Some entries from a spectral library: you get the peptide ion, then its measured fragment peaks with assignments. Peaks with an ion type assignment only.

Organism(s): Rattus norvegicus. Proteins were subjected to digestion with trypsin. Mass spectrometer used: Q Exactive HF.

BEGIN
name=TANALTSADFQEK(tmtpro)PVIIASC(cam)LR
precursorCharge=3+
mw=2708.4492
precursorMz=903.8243
m/z int annotation
145.10 15 a2
158.09 9 y1-17
173.09 14 b2
175.12 9 y1
186.09 13 int. AN
287.13 26 b3
305.21 11 tag ion
330.18 6 a4
340.16 7 b4-18
358.17 27 b4
471.26 6 b5
606.30 13 y5
719.39 16 y6
832.47 14 y7
1028.59 100 y9
1460.89 29 y10
1589.94 21 y11
1699.97 6 y12-18
1718.00 19 y12
1865.06 43 y13
1980.09 30 y14
2051.13 27 y15
2221.20 11 y17-18
END
ID confidence: 0.99